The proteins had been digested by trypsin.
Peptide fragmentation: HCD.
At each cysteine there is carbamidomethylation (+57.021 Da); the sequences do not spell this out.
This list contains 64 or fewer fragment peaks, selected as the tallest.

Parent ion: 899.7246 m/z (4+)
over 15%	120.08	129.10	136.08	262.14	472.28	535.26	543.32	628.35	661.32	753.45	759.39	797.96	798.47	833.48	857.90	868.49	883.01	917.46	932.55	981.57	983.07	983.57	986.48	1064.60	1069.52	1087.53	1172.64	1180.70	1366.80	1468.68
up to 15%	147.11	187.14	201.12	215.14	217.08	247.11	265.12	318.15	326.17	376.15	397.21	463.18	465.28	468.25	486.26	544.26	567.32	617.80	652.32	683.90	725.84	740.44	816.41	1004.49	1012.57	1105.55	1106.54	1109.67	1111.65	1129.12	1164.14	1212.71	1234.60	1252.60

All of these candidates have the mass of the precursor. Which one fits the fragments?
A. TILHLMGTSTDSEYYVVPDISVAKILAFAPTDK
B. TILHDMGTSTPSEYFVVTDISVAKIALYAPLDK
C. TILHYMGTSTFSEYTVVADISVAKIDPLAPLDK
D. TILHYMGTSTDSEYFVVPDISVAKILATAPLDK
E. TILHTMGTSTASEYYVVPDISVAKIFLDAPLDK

The answer is C.

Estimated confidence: almost certain
Marked peaks: 120.08 is immonium F | 129.10 is y1-H2O | 136.08 is immonium Y | 147.11 is y1 | 187.14 is a2 | 201.12 is internal TV | 215.14 is b2 | 217.08 is internal SE | 247.11 is internal YT-H2O | 262.14 is y2 | 265.12 is internal YT | 326.17 is internal IDP | 397.21 is internal DPLA | 465.28 is b4 | 472.28 is y4 | 543.32 is y5 | 544.26 is b10-H2O(2+) | 617.80 is b11-H2O(2+) | 628.35 is b5 | 661.32 is b12-H2O(2+) | 683.90 is y13(2+) | 725.84 is b13-H2O(2+) | 740.44 is y14(2+) | 753.45 is y7 | 759.39 is b6 | 797.96 is y15(2+) | 798.47 is y15(2+) isotope | 816.41 is b7 | 833.48 is y16(2+) | 857.90 is b15-H2O(2+) | 868.49 is y8 | 883.01 is y17(2+) | 917.46 is b8 | 932.55 is y18(2+) | 981.57 is y9 | 983.07 is y19(2+) | 983.57 is y19(2+) isotope | 986.48 is b9-H2O | 1004.49 is b9 | 1064.60 is y20(2+) | 1087.53 is b10-H2O | 1105.55 is b10 | 1106.54 is b20-H2O(2+) | 1109.67 is y10 | 1129.12 is y21(2+) | 1172.64 is y22(2+) | 1180.70 is y11 | 1234.60 is b11-H2O | 1252.60 is b11 | 1366.80 is y13 | 1468.68 is b13